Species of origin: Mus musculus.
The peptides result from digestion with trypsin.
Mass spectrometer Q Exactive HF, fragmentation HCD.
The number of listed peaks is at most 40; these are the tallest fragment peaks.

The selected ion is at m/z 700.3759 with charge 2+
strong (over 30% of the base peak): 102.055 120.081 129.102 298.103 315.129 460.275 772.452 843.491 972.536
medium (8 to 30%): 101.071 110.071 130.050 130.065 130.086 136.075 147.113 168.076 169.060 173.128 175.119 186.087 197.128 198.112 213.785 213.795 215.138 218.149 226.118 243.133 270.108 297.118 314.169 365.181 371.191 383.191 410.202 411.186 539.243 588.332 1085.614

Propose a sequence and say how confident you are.
QGELEAALQK[Glutaryl]AK
Probability: 0.90
Other contenders: none

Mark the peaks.
129.10	y1-H2O
843.49	y7
315.13	b3
298.10	b3-NH3
972.54	y8
772.45	y6
460.28	y3
102.06	Imm-E
101.07	a1
147.11	y1
186.09	b2
218.15	y2
215.14	EL-CO internal
243.13	EL internal
588.33	y4
411.19	b4-NH3
168.08	b2-H2O
130.09	y1-NH3
297.12	b3-H2O
1085.61	y9
410.20	b4-H2O
169.06	b2-NH3
539.24	b5-H2O
371.19	QK[Glutaryl] internal
314.17	K[Glutaryl]A internal

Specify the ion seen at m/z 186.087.
The annotation at m/z 186.087 is b2, which stands for the first 2 residues (QG), charge 1+.